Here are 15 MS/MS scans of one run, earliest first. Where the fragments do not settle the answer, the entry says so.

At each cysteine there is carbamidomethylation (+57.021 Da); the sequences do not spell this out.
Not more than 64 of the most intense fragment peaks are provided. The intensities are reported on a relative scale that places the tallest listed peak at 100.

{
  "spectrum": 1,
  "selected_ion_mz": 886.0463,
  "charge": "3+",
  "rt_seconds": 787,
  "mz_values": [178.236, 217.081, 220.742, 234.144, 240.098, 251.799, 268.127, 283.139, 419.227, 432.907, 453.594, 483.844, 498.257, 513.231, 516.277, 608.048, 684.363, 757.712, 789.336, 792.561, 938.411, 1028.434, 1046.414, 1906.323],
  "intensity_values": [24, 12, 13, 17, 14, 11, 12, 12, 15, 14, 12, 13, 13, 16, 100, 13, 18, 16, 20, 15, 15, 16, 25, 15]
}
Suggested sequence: TDGKEEEEQPSTSATQSS(+79.97)PAPGQSK
Confidence in the match: toss-up, 55%
Close rivals: TDGKEEEEQPSTSATQS(+79.97)SPAPGQSK, long shot, 15%; TDGKEEEEQPSTS(+79.97)ATQSSPAPGQSK, long shot, 5%; TDGKEEEEQPS(+79.97)TSATQSSPAPGQSK, long shot, 5%
Peak labels (best match):
- y(5), 516.277
- b(9), 1046.414
- b(7), 789.336
- y(7), 684.363
- y(2), 234.144
- b(5)-H2O, 513.231
- b(9)-H2O, 1028.434
- y(4), 419.227
- y(9), 938.411
- y(5)-H2O, 498.257
- b(2), 217.081
- internal PGQ, 283.139

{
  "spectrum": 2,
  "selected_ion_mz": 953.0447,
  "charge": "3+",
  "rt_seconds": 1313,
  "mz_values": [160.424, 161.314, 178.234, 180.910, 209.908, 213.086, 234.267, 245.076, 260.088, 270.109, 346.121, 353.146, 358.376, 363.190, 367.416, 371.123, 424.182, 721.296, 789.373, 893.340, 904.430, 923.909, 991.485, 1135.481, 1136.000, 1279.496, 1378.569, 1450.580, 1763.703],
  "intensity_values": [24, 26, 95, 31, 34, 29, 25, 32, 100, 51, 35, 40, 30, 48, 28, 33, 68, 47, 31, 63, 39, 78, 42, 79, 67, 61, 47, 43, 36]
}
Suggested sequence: SGDETPGS(+79.97)EAPGDKAVEEQGDDQDSEK
Confidence in the match: likely, 75%
Close rivals: SGDET(+79.97)PGSEAPGDKAVEEQGDDQDSEK, long shot, 10%
Peak labels (best match):
- b(3), 260.088
- y(22)-H3PO4^2, 1135.481
- y(17)^2, 923.909
- y(8), 893.340
- y(11), 1279.496
- internal PGD, 270.109
- y(3), 363.190
- y(6), 721.296
- y(12), 1378.569
- b(4)-H2O, 371.123
- internal DE, 245.076

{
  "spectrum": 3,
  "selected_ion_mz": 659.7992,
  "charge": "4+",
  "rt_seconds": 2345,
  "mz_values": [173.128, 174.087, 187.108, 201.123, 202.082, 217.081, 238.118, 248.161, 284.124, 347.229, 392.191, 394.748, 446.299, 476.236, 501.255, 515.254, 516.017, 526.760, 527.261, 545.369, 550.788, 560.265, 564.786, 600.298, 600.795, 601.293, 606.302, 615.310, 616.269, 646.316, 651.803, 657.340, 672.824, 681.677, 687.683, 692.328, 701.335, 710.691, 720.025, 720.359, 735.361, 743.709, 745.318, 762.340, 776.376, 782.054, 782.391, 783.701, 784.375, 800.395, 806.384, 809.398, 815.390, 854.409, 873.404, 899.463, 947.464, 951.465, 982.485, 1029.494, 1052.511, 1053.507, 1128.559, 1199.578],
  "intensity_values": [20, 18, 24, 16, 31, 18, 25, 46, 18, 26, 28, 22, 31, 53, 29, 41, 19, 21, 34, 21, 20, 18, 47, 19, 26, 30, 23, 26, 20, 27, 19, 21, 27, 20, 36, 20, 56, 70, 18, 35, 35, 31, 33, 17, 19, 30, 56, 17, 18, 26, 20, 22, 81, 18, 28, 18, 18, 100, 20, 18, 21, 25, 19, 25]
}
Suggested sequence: NSSPRS(+79.97)PTNSSEIFTPAHEENVR
Confidence in the match: long shot, 35%
Close rivals: NSS(+79.97)PRSPTNSSEIFTPAHEENVR, long shot, 25%; NSSPRSPTNS(+79.97)SEIFTPAHEENVR, long shot, 10%; NSSPRSPTNSS(+79.97)EIFTPAHEENVR, long shot, 10%
Peak labels (best match):
- y(8), 951.465
- y(8)^2, 476.236
- b(2), 202.082
- y(10)^2 M+2, 601.293
- y(6)^2, 392.191
- y(5), 646.316
- y(10)^2 M+1, 600.795
- y(9) M+1, 1053.507
- y(10), 1199.578
- b(8)-H3PO4, 809.398
- y(9)^2, 526.760
- y(9), 1052.511
- y(10)^2, 600.298
- y(7), 854.409
- a(2), 174.087

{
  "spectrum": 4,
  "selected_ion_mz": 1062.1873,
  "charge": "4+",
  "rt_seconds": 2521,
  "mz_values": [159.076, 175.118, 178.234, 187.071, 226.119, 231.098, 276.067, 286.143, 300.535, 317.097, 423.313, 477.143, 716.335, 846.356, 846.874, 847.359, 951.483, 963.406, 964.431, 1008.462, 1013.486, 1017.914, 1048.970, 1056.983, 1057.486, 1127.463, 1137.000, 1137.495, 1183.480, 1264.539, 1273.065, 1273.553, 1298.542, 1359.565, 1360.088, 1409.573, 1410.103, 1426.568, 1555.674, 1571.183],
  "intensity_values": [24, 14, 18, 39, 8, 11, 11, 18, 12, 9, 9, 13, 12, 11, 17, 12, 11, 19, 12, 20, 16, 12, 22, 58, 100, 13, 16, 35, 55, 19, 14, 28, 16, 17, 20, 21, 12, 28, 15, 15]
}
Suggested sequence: DAVNSCDITEYCTGDSGQCPPNLHKQDGYSCNQNQGR
Confidence in the match: very likely, 90%
Peak labels:
- y(18)^2 M+1, 1057.486
- y(18)^2, 1056.983
- y(10), 1183.480
- b(2), 187.071
- y(19)^2 M+1, 1137.495
- y(12), 1426.568
- a(2), 159.076
- y(12)-NH3, 1409.573
- y(17)^2, 1008.462
- y(8), 963.406
- y(22)-NH3^2, 1264.539
- b(3), 286.143
- y(11), 1298.542
- y(19)^2, 1137.000
- y(1), 175.118
- y(22)^2, 1273.065
- internal NSCD, 477.143
- y(6), 716.335
- internal TE, 231.098
- internal CD, 276.067
- y(14)^2, 846.356

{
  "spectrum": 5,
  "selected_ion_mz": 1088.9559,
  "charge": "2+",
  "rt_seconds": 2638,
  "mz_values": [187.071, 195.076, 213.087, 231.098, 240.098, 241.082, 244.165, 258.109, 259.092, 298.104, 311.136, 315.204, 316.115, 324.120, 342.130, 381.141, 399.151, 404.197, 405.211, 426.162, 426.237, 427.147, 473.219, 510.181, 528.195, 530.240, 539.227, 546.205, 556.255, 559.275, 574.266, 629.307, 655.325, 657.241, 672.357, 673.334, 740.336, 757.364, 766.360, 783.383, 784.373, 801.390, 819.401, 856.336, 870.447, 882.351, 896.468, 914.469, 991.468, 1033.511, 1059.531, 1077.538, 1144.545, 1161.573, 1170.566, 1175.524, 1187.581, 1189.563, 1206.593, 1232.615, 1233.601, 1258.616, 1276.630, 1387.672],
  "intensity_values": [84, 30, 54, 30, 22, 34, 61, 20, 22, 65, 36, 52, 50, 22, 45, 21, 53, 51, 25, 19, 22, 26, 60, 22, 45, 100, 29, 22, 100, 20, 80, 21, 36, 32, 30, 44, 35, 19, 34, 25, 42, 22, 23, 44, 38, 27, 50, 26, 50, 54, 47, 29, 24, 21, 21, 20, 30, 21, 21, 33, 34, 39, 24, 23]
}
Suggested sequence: ETEGEEQAQYLQVTS(+79.97)CPK
Confidence in the match: near certain, 98%
Peak labels:
- y(5)-H3PO4, 574.266
- internal EGE-H2O, 298.104
- y(2), 244.165
- y(4)-H3PO4, 473.219
- b(2)-H2O, 213.087
- b(4)-H2O, 399.151
- y(3), 404.197
- internal EGE, 316.115
- b(5)-H2O, 528.195
- b(3)-H2O, 342.130
- b(8)-H2O, 856.336
- y(6)-H3PO4, 673.334
- b(6)-H2O, 657.241
- b(2), 231.098
- y(9)-H3PO4, 1077.538
- y(7)-NH3, 882.351
- internal QYL, 405.211
- y(11)-H3PO4, 1276.630
- b(5), 546.205
- y(7)-H3PO4, 801.390
- y(9), 1175.524

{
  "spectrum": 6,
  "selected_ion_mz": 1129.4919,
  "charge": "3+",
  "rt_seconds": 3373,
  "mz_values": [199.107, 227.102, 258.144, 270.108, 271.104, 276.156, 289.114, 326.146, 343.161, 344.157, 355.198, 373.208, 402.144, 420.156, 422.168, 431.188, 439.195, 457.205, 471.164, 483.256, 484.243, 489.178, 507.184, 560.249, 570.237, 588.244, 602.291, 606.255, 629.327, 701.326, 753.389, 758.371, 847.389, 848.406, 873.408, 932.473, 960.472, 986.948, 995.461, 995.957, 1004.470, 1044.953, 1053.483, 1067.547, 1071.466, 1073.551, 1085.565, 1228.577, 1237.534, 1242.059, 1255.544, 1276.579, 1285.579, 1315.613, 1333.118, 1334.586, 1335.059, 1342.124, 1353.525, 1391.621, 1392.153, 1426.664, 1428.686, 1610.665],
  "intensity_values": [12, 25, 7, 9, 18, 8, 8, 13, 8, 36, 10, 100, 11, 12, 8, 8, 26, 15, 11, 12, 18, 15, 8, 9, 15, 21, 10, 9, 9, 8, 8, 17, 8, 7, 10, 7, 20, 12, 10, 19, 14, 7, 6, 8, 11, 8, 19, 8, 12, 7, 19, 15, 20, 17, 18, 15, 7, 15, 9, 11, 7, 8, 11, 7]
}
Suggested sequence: SGSGMSVISSSSVDQRLPEEPSS(+79.97)EDEQQPEK
Confidence in the match: likely, 80%
Close rivals: SGSGMSVISSSSVDQRLPEEPS(+79.97)SEDEQQPEK, long shot, 15%
Peak labels (best match):
- y(3), 373.208
- internal PE, 227.102
- b(7)-H2O, 588.244
- y(23)-H3PO4^2, 1285.579
- y(11)-H3PO4, 1255.544
- y(4)-NH3, 484.243
- b(4)-H2O, 271.104
- y(6), 758.371
- b(6)-H2O, 489.178
- y(24)-H3PO4^2, 1342.124
- y(17)-H3PO4^2, 1004.470
- b(5), 420.156
- y(4)-H2O, 483.256
- internal PE-CO, 199.107
- b(5)-H2O, 402.144
- b(15)-H2O, 1391.621
- y(9)-H3PO4, 1071.466
- y(3)-H2O, 355.198
- b(7), 606.255
- y(11), 1353.525
- y(5), 629.327
- y(2), 276.156
- internal VDQ, 343.161
- b(8)-H2O, 701.326
- b(6), 507.184
- b(4), 289.114
- y(17)-NH3^2, 1044.953
- y(2)-H2O, 258.144
- y(22)-H3PO4^2, 1242.059

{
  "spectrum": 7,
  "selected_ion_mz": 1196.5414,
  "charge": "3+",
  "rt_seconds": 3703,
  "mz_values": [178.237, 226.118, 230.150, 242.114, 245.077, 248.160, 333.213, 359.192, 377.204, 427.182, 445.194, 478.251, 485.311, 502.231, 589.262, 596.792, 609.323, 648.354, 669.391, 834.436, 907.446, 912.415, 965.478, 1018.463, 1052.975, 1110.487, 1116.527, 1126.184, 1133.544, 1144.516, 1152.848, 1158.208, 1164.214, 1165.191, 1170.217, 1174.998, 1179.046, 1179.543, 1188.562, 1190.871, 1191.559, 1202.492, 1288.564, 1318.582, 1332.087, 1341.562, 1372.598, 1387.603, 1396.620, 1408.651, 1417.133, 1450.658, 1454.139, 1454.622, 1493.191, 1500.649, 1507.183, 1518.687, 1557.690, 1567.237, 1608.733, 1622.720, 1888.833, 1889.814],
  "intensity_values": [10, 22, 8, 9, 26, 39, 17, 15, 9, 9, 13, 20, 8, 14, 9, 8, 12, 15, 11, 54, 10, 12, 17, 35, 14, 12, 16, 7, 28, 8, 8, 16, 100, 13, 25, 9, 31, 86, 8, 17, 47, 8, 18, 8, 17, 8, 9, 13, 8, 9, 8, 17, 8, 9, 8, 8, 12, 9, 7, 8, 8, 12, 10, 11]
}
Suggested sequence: DELSLEDSSRGESPVTADVSRGS(+79.97)PECVGLTETK
Confidence in the match: toss-up, 60%
Close rivals: DELSLEDSSRGES(+79.97)PVTADVSRGSPECVGLTETK, long shot, 15%; DELSLEDSSRGESPVTADVS(+79.97)RGSPECVGLTETK, long shot, 10%
Peak labels (best match):
- y(23)-H3PO4^2, 1179.543
- y(2), 248.160
- b(23)-H3PO4^2, 1179.046
- y(10), 1133.544
- b(2), 245.077
- y(4), 478.251
- precursor-NH3^3, 1190.871
- b(25)-H2O^2, 1332.087
- y(10)-NH3, 1116.527
- y(6), 648.354
- y(3)-H2O, 359.192
- b(13)-H2O, 1387.603
- b(4), 445.194
- y(28)-NH3^2, 1507.183
- b(18), 1888.833
- y(8), 907.446
- b(4)-H2O, 427.182
- y(3), 377.204
- b(12), 1318.582
- y(2)-H2O, 230.150
- b(22)^2, 1144.516

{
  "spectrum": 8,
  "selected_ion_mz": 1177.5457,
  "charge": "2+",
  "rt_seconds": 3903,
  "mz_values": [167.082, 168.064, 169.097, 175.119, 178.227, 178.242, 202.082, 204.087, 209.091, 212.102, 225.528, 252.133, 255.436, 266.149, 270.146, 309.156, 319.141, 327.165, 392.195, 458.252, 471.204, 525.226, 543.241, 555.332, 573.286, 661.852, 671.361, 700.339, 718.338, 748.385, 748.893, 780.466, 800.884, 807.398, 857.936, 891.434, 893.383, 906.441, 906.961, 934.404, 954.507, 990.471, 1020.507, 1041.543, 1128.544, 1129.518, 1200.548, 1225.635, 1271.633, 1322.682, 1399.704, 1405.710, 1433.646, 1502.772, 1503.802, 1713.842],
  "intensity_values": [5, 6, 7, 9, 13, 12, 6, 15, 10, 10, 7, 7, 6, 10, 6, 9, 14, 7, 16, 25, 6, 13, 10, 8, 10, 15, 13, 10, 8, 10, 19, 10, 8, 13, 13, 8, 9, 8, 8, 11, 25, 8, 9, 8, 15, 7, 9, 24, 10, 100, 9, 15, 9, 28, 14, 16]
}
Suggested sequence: ESPAGTPNPT(+79.97)PPSSPSVGGVPWR
Confidence in the match: near certain, 99%
Peak labels:
- y(13), 1322.682
- y(15)-H3PO4, 1502.772
- y(9), 954.507
- y(3), 458.252
- y(12), 1225.635
- y(17)-H3PO4, 1713.842
- y(13)^2, 661.852
- y(14)-H3PO4, 1405.710
- precursor-H3PO4^2, 1128.544
- y(6), 671.361
- b(6)-H2O, 525.226
- internal PN, 212.102
- b(6), 543.241
- y(21)-H3PO4^2, 1020.507
- y(1), 175.119
- internal PNP, 309.156
- y(10), 1041.543
- y(17)^2, 906.441
- y(15)^2, 800.884
- internal PAGT, 327.165
- internal PA, 169.097

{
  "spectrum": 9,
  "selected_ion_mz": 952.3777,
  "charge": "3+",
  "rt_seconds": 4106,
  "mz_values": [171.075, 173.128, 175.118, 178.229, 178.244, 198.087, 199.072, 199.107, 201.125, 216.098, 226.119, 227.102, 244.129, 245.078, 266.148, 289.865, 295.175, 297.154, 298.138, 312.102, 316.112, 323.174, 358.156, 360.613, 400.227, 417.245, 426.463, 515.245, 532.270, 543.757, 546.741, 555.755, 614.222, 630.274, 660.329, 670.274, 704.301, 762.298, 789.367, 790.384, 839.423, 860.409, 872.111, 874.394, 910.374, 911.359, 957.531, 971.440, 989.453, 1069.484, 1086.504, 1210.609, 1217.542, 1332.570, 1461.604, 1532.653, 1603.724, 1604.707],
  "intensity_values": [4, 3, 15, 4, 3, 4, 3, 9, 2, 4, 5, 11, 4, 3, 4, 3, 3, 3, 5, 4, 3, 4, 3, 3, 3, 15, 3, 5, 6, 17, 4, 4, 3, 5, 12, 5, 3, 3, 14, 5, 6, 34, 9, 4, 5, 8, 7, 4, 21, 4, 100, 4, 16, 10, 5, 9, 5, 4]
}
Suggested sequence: QSMS(+79.97)SQS(+79.97)LDKAAEDMPEAEQDLER
Confidence in the match: long shot, 35%
Close rivals: QSMS(+79.97)S(+79.97)QSLDKAAEDMPEAEQDLER, long shot, 30%; QSMSS(+79.97)QS(+79.97)LDKAAEDMPEAEQDLER, long shot, 25%
Peak labels (best match):
- y(9), 1086.504
- y(7), 860.409
- y(8), 989.453
- y(9)^2, 543.757
- y(10), 1217.542
- y(1), 175.118
- y(3), 417.245
- y(6), 789.367
- y(5), 660.329
- internal PE, 227.102
- y(11), 1332.570
- y(13), 1532.653
- internal PE-CO, 199.107
- y(4), 532.270
- y(12), 1461.604
- y(4)-NH3, 515.245
- internal PEA, 298.138
- b(2)-H2O, 198.087
- internal DK, 244.129
- y(9)-NH3, 1069.484
- y(8)-H2O, 971.440
- b(2), 216.098
- internal AED, 316.112
- b(2)-NH3, 199.072
- internal ED, 245.078

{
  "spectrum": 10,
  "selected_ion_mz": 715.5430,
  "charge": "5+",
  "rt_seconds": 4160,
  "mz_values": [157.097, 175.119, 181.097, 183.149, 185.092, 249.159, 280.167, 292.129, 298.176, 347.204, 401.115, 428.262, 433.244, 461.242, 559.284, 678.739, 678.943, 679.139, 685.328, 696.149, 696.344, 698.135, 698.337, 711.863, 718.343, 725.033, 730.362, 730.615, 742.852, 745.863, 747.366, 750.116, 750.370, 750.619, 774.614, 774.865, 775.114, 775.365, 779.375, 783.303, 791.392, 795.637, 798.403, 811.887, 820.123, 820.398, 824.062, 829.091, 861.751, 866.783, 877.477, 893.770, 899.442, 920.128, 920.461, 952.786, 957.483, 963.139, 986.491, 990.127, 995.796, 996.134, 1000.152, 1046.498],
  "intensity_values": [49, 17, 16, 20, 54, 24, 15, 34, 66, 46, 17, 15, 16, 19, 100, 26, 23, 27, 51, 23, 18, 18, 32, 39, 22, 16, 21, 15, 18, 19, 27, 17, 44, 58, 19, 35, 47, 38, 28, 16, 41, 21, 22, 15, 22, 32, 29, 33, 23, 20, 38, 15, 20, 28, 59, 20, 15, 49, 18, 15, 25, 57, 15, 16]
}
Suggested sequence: SPLYQECLLAEAEGRPLREPGSSHLGS(+79.97)PDTAR
Confidence in the match: very likely, 90%
Peak labels:
- y(5), 559.284
- b(3), 298.176
- y(27)^3 M+1, 996.134
- b(2), 185.092
- y(7)-H3PO4, 685.328
- a(2), 157.097
- y(3), 347.204
- y(31)^5 M+1, 698.337
- y(23)^3, 824.062
- y(27)^3, 995.796
- y(24)^3, 861.751
- b(6), 718.343
- y(8)-H3PO4, 798.403
- y(26)^3, 952.786
- y(25)^3, 899.442
- b(4), 461.242
- y(31)^5, 698.135
- y(1), 175.119
- a(4), 433.244
- y(7), 783.303
- b(3)-H2O, 280.167

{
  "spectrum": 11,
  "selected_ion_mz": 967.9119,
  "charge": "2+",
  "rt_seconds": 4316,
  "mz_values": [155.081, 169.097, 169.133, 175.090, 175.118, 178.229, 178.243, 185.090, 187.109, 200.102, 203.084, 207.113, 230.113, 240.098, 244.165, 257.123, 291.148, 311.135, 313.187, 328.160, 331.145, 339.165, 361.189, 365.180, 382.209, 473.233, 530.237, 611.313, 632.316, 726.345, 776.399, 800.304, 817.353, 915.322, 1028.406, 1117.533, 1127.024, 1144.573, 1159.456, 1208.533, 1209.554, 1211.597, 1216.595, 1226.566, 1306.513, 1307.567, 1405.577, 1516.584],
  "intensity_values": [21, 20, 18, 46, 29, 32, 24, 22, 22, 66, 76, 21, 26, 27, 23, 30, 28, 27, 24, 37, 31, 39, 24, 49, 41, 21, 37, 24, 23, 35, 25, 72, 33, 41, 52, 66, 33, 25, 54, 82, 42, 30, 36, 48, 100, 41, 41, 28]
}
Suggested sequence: AMAQQVFMLDTQCS(+79.97)PK
Confidence in the match: near certain, 99%
Peak labels:
- y(10), 1306.513
- y(10)-H3PO4, 1208.533
- b(2), 203.084
- y(6), 800.304
- internal AQ, 200.102
- y(9), 1159.456
- y(8), 1028.406
- a(2), 175.090
- y(7), 915.322
- y(11), 1405.577
- b(5), 530.237
- internal AQQ, 328.160
- y(7)-H3PO4, 817.353
- internal QQ, 257.123
- internal TQ, 230.113
- y(3)-H3PO4, 313.187
- y(2), 244.165

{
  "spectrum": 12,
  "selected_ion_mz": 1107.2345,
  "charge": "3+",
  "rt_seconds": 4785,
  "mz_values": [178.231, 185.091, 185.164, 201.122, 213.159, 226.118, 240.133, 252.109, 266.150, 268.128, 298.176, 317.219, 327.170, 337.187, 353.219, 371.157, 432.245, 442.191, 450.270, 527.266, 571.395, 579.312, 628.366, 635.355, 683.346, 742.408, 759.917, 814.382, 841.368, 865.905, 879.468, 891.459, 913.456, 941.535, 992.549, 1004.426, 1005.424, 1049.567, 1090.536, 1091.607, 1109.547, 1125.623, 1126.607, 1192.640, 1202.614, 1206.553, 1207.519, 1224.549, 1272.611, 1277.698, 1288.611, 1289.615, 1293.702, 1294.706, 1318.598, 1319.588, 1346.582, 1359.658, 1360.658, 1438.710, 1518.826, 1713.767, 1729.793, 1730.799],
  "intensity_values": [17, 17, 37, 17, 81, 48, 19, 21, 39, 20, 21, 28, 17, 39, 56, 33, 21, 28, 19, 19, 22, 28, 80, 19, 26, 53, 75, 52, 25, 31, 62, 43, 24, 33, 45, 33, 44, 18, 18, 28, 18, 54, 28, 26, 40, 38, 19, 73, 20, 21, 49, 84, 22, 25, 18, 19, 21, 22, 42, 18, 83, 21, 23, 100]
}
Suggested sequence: NSS(+79.97)AITSPKGSLPPAALEPQTTVIHNPVDGIK
Confidence in the match: toss-up, 40%
Close rivals: NSSAITS(+79.97)PKGSLPPAALEPQTTVIHNPVDGIK, long shot, 20%; NS(+79.97)SAITSPKGSLPPAALEPQTTVIHNPVDGIK, long shot, 15%; NSSAIT(+79.97)SPKGSLPPAALEPQTTVIHNPVDGIK, long shot, 5%
Peak labels (best match):
- y(14), 1518.826
- y(6), 628.366
- y(14)^2, 759.917
- y(8), 879.468
- internal PAAL, 353.219
- y(7), 742.408
- y(9), 992.549
- internal PPAA, 337.187
- internal PPA, 266.150
- internal PPAALE, 579.312
- y(3), 317.219
- internal SLP, 298.176
- y(4), 432.245
- internal PPAAL, 450.270
- internal PAA, 240.133

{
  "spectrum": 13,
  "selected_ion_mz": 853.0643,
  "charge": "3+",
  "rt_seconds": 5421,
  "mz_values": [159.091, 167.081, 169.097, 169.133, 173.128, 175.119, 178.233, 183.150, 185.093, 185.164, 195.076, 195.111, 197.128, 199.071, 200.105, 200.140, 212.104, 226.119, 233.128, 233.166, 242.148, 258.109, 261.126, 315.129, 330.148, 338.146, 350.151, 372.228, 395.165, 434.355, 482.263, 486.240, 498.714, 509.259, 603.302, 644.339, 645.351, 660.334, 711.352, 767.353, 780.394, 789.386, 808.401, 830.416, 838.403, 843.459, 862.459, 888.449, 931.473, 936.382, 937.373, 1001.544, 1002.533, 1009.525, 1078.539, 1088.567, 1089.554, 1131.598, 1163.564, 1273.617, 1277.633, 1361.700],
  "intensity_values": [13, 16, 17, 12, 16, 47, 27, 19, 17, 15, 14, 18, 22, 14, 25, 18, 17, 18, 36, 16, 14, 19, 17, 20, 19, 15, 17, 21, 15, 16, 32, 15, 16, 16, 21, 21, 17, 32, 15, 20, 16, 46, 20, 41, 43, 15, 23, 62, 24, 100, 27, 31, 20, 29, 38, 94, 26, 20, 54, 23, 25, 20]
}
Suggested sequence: HS(+79.97)QSLTMAPYSSVSLVEQLEDR
Confidence in the match: toss-up, 40%
Close rivals: HSQS(+79.97)LTMAPYSSVSLVEQLEDR, long shot, 35%; HSQSLT(+79.97)MAPYSSVSLVEQLEDR, long shot, 15%
Peak labels (best match):
- b(8), 936.382
- y(9), 1088.567
- y(7), 888.449
- y(1), 175.119
- y(6), 789.386
- b(8)-H3PO4, 838.403
- y(5), 660.334
- y(8), 1001.544
- y(12), 1361.700
- b(7)-H3PO4, 767.353

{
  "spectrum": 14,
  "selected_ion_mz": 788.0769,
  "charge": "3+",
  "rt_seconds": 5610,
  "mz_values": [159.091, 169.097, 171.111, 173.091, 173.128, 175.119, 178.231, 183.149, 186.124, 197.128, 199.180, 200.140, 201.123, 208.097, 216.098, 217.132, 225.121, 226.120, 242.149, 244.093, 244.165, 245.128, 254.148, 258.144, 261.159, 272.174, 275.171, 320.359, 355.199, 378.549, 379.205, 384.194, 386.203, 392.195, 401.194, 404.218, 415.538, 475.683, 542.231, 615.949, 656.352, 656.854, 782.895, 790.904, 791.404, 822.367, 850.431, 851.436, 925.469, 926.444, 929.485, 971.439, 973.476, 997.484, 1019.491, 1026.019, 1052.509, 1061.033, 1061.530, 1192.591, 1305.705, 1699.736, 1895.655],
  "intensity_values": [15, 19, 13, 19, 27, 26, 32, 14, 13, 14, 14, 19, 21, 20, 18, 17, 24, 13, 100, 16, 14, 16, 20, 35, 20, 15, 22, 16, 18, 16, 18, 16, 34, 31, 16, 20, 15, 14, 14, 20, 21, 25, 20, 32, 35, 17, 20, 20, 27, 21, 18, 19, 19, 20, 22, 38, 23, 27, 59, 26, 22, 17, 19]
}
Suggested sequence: LQASIEASQELDKVFDAIEQK
Confidence in the match: very likely, 90%
Peak labels:
- b(2), 242.149
- y(19)^2 M+1, 1061.530
- y(2)-NH3, 258.144
- y(3)-H2O, 386.203
- y(19)^2, 1061.033
- y(16)^2, 925.469
- b(2)-NH3, 225.121
- y(19)-NH3^2, 1052.509
- y(11), 1305.705
- y(2), 275.171
- y(7) M+1, 851.436
- y(3), 404.218
- y(7), 850.431
- y(17)-NH3^2, 973.476

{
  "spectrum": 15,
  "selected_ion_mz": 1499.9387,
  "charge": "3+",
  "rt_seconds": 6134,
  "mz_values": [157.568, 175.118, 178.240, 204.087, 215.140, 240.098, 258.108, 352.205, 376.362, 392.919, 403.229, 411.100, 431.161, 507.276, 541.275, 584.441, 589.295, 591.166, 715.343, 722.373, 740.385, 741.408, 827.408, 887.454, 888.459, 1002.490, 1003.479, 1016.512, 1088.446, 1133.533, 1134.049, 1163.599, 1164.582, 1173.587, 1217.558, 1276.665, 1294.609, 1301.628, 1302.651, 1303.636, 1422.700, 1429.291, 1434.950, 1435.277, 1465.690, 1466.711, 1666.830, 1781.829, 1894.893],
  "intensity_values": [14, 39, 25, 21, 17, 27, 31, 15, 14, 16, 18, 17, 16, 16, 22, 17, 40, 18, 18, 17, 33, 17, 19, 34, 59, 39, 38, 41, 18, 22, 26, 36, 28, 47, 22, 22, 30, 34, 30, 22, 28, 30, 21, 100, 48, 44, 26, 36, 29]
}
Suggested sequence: (+42.01)-MEQLS(+79.97)DEEIDHGAEEDS(+79.97)DKEDQDLDKMFGAWLGELDR
Confidence in the match: very likely, 90%
Peak labels:
- y(7), 888.459
- y(9), 1016.512
- y(5), 589.295
- y(1), 175.118
- y(10), 1163.599
- internal GAE, 258.108
- y(11), 1294.609
- y(12), 1422.700
- internal GAE-H2O, 240.098
- y(19)^2, 1133.533
- y(3), 403.229
- b(3), 431.161

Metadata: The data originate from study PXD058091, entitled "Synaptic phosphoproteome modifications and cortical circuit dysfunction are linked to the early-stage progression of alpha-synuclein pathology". The analysed material came from Mus musculus. Recorded for this sample: strain: C57; material: sensorimotor cortex homogenate; treatment: alpha-synuclein preformed fibrils; time: 3 months post-injection; extract: phosphopeptide enrichment (PolyMAC). The proteins underwent trypsin digestion. Run on Orbitrap Fusion Lumos, fragmented with HCD.